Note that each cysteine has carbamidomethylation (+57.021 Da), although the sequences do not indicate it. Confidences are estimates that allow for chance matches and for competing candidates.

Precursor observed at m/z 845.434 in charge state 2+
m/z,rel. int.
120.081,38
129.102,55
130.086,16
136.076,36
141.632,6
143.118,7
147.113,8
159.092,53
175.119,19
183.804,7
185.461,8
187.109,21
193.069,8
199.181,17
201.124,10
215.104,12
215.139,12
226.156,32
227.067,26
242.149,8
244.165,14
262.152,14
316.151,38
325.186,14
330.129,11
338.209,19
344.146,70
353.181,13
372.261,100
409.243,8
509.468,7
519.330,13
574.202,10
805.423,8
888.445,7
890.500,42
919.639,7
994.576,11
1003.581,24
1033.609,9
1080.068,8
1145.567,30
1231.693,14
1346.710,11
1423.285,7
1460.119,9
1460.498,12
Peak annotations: 147.113 y1 +K, 372.261 y3 +PK, 519.330 y4 +F, 890.500 y7 +EEL, 1003.581 y8 +I, 1231.693 y10 +DL, 1346.710 y11 +D, 344.146 b3 +[+42.0106]-SDV, 574.202 b5 +DD, 129.102 y1-H2O, 130.086 y1-NH3, 227.067 b2-H2O, 316.151 a3, 187.109 int DV-CO, 215.104 int DV, 226.156 int PK, 330.129 int DVD, 120.081 imm F
Match: [+42.0106]-SDVDDLIEELFPKK (98%)
Mods: acetylation on the N-terminus
Chemical formula: C76H120N16O27
Matched intensity: 58%
Backbone bonds with an ion: 8 of 13
Protein's organism: Trypanosoma brucei
Observed mass: 1688.853 Da
Residues whose order the peaks leave open: S1-V3, E8-L10, P12-K13

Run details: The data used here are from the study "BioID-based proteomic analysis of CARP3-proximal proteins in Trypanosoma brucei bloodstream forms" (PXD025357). The sample was taken from Trypanosoma brucei. Recorded for this sample: material: cells; time: bloodstream form. Enzyme used for proteolysis: trypsin. The experiment used Q Exactive as its mass spectrometer. Peaks come from MaxQuant's processed lists, in which most multiply charged fragments are given as 1+.